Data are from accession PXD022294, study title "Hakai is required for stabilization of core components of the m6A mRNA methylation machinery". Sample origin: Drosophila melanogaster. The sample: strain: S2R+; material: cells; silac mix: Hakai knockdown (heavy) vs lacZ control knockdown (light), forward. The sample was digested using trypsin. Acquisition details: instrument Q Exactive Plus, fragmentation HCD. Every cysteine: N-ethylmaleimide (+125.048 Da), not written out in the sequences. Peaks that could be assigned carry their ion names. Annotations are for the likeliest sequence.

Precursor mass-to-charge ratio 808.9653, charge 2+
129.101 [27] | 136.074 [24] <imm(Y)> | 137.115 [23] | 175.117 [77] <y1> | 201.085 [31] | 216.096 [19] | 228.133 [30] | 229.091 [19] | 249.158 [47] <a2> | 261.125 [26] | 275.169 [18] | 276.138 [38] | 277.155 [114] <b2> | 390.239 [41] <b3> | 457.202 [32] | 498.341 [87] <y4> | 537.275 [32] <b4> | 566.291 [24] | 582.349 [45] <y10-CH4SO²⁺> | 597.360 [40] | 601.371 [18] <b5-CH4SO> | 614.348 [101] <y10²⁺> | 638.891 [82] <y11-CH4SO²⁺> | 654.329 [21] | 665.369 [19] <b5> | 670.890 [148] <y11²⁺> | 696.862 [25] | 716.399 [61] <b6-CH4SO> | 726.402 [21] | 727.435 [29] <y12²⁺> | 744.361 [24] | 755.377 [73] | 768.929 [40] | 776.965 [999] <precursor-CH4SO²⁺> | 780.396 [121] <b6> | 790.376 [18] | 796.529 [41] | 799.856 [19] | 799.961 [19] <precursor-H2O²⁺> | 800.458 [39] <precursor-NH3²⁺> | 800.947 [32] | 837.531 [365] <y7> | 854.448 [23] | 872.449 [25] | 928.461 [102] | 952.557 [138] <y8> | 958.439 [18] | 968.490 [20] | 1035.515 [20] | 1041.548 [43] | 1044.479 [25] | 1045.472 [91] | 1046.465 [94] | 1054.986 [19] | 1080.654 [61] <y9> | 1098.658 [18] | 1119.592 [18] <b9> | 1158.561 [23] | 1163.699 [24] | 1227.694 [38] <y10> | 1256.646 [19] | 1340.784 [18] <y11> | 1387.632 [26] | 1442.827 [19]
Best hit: YLIM[+15.9949]KDPNKPIIR 99%
Modifications: oxidation on M4
Calculated mass: 1615.9120 Da
Precursor error: +2.5 ppm
Matched intensity: 69%
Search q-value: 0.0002
From protein: Eukaryotic translation initiation factor 3 subunit D-1 (eIF3d1, Q9VCK0)
Location: 513-525
Residues the ladder does not order: P7-K9, P10-I12